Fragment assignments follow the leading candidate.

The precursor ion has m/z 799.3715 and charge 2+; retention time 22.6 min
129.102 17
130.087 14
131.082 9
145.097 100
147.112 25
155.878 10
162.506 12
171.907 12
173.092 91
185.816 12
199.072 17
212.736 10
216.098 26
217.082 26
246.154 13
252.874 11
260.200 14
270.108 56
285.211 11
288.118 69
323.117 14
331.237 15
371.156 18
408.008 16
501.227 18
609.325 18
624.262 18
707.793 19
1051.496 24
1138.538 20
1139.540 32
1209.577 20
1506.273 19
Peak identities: y1 +K = 147.112, y2 +L = 260.200, y3 +A = 331.237, y5 +YD = 609.325, y9 = 1051.496, y10 +S = 1138.538, y11 +A = 1209.577, b2 +TA = 173.092, b3 +D = 288.118, y1-H2O = 129.102, y1-NH3 = 130.087, b3-H2O = 270.108, b4-H2O = 371.156, a2 = 145.097, internal DT-H2O = 199.072, internal DT = 217.082
Assignment: TADTASAENQYDALK (confidence 99%)
Molecular formula: C66H104N18O28 | Theoretical neutral mass: 1596.7267 Da | Mass error: +1.1 ppm | Observed mass: 1596.728 Da

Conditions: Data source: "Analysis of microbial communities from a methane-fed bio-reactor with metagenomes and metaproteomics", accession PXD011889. Microbial communities from a methane-fed bioreactor using selenate as the electron acceptor were studied to link community members to methane oxidation and selenate reduction. Metagenomes from biological replicates served as the protein database for metaproteomic detection of expressed proteins. Conditions of this sample: organism: bioreactor microbial community (Methylocystis, Pseudoxanthomonas, Meiothermus); treatment: methane with selenate as electron acceptor. Digestion protease: trypsin. These are HCD spectra acquired on Q Exactive Plus.